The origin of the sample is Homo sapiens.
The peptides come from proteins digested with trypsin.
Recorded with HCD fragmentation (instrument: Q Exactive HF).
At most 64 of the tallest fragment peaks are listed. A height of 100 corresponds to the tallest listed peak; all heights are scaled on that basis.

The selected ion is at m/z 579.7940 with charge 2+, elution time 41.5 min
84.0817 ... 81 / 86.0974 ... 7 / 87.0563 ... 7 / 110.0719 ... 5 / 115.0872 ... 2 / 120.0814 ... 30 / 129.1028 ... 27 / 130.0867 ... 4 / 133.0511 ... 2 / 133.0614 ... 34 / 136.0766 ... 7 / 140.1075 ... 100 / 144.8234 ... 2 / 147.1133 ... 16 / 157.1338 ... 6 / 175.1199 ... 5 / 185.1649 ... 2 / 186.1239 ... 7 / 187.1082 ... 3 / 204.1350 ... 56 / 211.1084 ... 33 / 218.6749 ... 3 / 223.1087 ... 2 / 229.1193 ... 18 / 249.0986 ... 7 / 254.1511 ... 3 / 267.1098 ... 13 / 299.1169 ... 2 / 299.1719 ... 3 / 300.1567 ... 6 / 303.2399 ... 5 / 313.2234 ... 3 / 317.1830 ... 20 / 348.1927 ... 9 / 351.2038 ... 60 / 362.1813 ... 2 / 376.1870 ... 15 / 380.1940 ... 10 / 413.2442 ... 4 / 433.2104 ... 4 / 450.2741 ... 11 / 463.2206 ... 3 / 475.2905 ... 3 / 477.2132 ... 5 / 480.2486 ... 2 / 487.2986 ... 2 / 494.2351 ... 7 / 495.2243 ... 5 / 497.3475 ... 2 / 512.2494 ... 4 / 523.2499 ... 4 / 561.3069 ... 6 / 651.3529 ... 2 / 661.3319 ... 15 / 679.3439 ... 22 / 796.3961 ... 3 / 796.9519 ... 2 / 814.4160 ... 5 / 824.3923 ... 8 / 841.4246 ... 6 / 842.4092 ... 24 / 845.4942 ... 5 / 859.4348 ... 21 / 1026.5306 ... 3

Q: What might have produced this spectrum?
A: EHIDK[+56.0262]YK[+56.0262]N, probability 90%

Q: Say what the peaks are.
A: 133.0614 y1; 317.1830 y2; 480.2486 y3; 267.1098 b2; 380.1940 b3; 495.2243 b4; 679.3439 b5; 842.4092 b6; 1026.5306 b7; 299.1719 y2-H2O; 300.1567 y2-NH3; 463.2206 y3-NH3; 249.0986 b2-H2O; 362.1813 b3-H2O; 477.2132 b4-H2O; 661.3319 b5-H2O; 824.3923 b6-H2O; 651.3529 a5; 814.4160 a6; 413.2442 int(IDK[+56.0262]); 86.0974 L/I immonium; 87.0563 N immonium; 110.0719 H immonium; 136.0766 Y immonium